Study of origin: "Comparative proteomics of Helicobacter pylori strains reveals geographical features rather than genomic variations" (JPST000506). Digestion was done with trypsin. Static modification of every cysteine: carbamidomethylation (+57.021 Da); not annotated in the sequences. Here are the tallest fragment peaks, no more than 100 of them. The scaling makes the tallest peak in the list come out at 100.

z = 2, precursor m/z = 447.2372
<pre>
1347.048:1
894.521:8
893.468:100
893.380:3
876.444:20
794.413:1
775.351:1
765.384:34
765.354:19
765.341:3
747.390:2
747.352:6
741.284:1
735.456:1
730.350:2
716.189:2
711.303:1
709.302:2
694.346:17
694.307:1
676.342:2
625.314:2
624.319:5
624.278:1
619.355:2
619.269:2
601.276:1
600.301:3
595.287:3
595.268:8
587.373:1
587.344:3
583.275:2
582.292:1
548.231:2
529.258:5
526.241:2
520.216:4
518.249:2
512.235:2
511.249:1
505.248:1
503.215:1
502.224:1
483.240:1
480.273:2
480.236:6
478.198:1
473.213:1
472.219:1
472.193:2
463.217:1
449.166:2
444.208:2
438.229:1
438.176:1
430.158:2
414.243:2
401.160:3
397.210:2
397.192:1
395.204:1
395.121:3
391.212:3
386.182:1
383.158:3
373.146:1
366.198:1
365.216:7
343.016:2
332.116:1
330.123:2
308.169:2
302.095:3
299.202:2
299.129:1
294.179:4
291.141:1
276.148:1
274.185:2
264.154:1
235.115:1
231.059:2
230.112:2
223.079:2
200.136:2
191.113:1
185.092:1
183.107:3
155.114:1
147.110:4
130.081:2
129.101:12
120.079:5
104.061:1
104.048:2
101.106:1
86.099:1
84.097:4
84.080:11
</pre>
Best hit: KAVDDAFK - very high
Precursor mass error: -6.2 ppm; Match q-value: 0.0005; Taxon: Helicobacter pylori; Precursor neutral mass: 892.460 Da; Order taken from the database: none
Fragment annotation:
84.080 Imm-K-NH3
101.106 a1
120.079 Imm-F
129.101 y1-H2O
147.110 y1
200.136 b2
294.179 y2
299.202 b3
302.095 int(DDA)
365.216 y3
397.210 b4-NH3
438.229 prec-H2O 2+
449.166 int(DDAF)
463.217 y4-NH3
480.236 y4
511.249 b5-H2O
512.235 b5-NH3
529.258 b5
582.292 b6-H2O
583.275 b6-NH3
595.268 y5
600.301 b6
676.342 y6-H2O
694.346 y6
730.350 b7-NH3
747.352 b7
765.384 y7
893.468 prec